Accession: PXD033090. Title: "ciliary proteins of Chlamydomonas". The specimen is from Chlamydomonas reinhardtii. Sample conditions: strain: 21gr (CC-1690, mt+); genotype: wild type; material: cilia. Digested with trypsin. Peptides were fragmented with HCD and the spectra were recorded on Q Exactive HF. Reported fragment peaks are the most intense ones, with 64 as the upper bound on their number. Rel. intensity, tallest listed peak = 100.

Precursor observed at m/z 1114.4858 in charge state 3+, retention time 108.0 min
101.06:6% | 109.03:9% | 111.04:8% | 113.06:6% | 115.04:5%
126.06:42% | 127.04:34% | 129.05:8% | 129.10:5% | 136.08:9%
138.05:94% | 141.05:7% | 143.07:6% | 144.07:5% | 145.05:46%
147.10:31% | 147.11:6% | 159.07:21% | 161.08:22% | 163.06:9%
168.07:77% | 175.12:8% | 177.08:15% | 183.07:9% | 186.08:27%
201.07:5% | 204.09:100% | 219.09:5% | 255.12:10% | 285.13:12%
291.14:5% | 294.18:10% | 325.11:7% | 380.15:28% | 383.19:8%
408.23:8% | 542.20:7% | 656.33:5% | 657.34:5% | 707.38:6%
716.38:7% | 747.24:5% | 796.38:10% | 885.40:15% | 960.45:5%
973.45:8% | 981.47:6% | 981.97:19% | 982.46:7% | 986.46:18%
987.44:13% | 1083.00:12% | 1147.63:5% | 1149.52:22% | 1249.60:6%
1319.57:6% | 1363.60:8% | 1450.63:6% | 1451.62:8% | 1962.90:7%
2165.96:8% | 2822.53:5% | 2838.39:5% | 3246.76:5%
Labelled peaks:
- y_1 +K, 147.11
- y_2 +F, 294.18
- y_3 +N, 408.23
- y_5 +TF, 656.33
- y_8 +GGD, 885.40
- y_9 +T, 986.46
- y_10 +Y, 1149.52
- y_12 +DV, 1363.60
- y_13 +S, 1450.63
- y_1-H2O, 129.10
- b_8-NH3, 796.38
- HexNAc fragment oxonium, 138.05
- HexNAc fragment oxonium, 144.07
- HexNAc-2H2O oxonium, 168.07
- HexNAc-H2O oxonium, 186.08
- HexNAc oxonium, 204.09
- Y0(2+), 981.47
- Y1(2+), 1083.00
- immonium Y, 136.08
- y_13+i, 1451.62
ID: LLGNNSDVYTGGDTFNFK plus an N-glycan near 1379 Da; its composition is open, taking the precursor as the M+1 isotope peak, probability 0.90